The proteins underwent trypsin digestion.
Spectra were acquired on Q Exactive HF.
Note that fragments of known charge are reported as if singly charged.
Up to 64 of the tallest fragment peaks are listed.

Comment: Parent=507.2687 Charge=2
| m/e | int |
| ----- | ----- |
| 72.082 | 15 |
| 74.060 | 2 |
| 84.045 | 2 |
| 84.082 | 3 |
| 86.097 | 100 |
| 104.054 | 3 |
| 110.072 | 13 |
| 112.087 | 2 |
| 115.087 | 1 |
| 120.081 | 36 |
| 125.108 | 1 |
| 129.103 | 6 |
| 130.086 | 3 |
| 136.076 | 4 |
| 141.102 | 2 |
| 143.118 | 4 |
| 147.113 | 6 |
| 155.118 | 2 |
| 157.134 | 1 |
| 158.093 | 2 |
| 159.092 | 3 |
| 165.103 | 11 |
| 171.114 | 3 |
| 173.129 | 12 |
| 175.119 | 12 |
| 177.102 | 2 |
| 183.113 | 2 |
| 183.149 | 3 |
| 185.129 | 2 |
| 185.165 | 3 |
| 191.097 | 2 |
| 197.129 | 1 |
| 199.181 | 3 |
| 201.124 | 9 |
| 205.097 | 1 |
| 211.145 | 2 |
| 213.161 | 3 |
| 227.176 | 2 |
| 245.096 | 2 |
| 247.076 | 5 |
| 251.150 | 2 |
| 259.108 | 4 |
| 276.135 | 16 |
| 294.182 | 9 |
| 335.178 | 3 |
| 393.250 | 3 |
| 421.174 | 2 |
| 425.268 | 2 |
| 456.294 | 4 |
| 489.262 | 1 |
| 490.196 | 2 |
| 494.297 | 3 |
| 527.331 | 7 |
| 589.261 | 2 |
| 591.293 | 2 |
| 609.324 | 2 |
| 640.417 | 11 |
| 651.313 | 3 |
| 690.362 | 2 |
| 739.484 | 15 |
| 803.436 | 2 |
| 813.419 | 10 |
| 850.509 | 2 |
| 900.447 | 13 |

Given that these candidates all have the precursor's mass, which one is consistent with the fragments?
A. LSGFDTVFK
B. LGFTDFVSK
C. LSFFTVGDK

LSGFDTVFK, candidate A.

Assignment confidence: confident
Annotated peaks:
y1 147.113
y2 294.182
y3 393.250
y4 494.297
y5 609.324
y7 813.419
y8 900.447
b2 201.124
y1-H2O 129.103
y1-NH3 130.086
b2-H2O 183.113
a2 173.129
int. GF-CO 177.102
int. GF 205.097
int. GFDT 421.174
imm. V 72.082
imm. T 74.060
imm. K-NH3 84.082
imm. L/I 86.097
imm. F 120.081